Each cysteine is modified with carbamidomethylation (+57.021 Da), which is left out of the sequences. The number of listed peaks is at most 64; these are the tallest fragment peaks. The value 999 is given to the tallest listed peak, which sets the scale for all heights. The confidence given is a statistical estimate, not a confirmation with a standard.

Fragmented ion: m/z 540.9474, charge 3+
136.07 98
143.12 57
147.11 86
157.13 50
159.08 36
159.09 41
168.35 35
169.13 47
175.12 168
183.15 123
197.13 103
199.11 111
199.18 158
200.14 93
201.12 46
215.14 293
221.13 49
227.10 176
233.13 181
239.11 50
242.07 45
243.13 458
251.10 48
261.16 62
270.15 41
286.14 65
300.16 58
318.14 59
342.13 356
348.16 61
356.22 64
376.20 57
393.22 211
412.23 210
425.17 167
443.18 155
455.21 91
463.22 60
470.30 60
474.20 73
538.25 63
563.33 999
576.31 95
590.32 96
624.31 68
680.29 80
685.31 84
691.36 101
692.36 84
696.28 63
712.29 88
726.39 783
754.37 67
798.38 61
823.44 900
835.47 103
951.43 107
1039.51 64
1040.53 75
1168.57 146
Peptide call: IEIPEDTPYGIFAR (99%)
PTMs: none; Chemical formula: C75H113N17O23; Calculated monoisotopic mass: 1619.8195 Da; Precursor mass error: +0.5 ppm; Matched intensity: 65%; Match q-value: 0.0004; Observed mass: 1619.820 Da; Stretches of unproven order: D6-T7, G10-I11, F12-A13
Explained peaks: imm. Y (136.07), y1 (175.12), internal TP (199.11), a2 (215.14), internal PE (227.10), b2 (243.13), internal IF (261.16), internal PYG (318.14), internal PED (342.13), b3 (356.22), y3-NH3 (376.20), y3 (393.22), y7^2+ (412.23), internal PEDT (443.18), internal IPED (455.21), y5 (563.33), y6 (726.39), y13^2+ (754.37), y7 (823.44), y9 (1039.51), y10 (1168.57)

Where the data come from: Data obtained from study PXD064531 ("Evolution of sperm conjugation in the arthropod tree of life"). Digested with trypsin. Spectra from Orbitrap Fusion Lumos.